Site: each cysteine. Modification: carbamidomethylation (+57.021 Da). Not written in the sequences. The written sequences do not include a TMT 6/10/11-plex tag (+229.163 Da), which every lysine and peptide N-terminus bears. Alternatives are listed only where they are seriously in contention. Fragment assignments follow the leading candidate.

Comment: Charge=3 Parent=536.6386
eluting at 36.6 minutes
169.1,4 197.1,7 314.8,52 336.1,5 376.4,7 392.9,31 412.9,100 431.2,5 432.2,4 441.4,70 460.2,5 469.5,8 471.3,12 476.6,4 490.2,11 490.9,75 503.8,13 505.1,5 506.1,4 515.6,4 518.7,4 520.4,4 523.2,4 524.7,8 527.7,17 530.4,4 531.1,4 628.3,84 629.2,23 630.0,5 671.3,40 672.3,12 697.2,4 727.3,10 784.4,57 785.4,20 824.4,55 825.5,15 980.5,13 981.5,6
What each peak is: y4 = 460.2 | y6 = 628.3 | y6++ = 314.8 | y7 = 727.3 | y8 = 824.4 | y8++ = 412.9 | y9++ = 469.5 | b5 = 671.3 | b5++ = 336.1 | b6 = 784.4 | b6++ = 392.9 | b7++ = 441.4 | b8 = 980.5 | b8++ = 490.9 | b9-H2O++ = 530.4 | y6 13C = 629.2 | b5 13C = 672.3 | b6 13C = 785.4 | y8 13C = 825.5 | b8 13C = 981.5
Ranked matches:
- PAASDLPVPAEGVR, probability 0.99
Modifications: only the fixed ones
Formula: C68[13C]4H119N18[15N]O22
Calculated mass: 1606.8882 Da
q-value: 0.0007
Protein's organism: Homo sapiens
Stretches of unproven order: P1-D5, P9-A10, E11-R14

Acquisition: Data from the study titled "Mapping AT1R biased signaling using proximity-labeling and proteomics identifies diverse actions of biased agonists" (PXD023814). The sample material stems from Homo sapiens. Experimental condition: material: cells (streptavidin-enriched proximity-labeled proteins); genotype: doxycycline-inducible AT1R-APEX overexpression; extract: biotin-streptavidin enrichment; method: TMT multiplexed labeling, Orbitrap. Cleavage enzyme: trypsin. The data were collected using CID fragmentation. The fragment scans are low resolution (about ±0.5 m/z).